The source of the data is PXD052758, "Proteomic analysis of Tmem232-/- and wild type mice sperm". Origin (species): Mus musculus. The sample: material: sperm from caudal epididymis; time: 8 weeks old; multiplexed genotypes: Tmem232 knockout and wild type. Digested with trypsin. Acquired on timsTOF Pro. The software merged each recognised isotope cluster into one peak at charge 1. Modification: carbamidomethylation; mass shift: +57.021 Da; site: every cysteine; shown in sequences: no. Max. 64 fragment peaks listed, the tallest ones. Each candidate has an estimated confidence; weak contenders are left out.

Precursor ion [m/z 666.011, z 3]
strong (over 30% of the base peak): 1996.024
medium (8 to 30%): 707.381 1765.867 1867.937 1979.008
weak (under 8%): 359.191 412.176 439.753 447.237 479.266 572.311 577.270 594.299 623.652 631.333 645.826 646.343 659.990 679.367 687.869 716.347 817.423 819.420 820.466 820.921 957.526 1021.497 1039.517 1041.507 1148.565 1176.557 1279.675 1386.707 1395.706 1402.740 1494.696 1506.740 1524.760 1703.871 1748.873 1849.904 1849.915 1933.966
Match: KTELEDHSVHLLFSANR, 99%
Formula: C87H138N26O28; Bond coverage: 11 of 16; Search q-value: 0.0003; Protein match: Thymidylate kinase (Dtymk, P97930); Location: 60-76; Measured neutral mass: 1995.011 Da
Peak annotations:
mz,ion
359.191,b3
447.237,y4
479.266,y8^2
572.311,y10^2
577.270,y5-17
594.299,y5
707.381,y6
716.347,b6
819.420,y14^2
820.466,y7
957.526,y8
1021.497,b9-18
1039.517,b9
1148.565,a10
1176.557,b10
1395.706,y12
1402.740,b12
1506.740,y13-18
1524.760,y13
1748.873,y15-18
1849.915,y16-18
1867.937,y16
1996.024,precursor